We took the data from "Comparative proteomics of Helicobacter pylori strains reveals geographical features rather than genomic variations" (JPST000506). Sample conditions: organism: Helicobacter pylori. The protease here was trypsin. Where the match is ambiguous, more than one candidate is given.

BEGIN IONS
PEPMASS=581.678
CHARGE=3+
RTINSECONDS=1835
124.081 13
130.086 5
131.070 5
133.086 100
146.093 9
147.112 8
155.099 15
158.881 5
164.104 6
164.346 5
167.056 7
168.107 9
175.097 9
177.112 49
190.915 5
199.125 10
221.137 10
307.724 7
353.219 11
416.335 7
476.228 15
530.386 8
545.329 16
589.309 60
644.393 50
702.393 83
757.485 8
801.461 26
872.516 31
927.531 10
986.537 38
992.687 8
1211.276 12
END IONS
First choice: GRFDIIVANIVADVIK, 0.50; GRFDIIVANLVADVIK, 0.50
These differ only by I and L, which have the same mass.
Precursor neutral mass: 1742.012 Da
Peak annotations (top candidate): 702.393 [b6] | 589.309 [b5] | 644.393 [y6] | 986.537 [b9] | 872.516 [b8] | 801.461 [b7] | 545.329 [y5] | 476.228 [b4] | 147.112 [y1] | 757.485 [y7] | 130.086 [y1-NH3]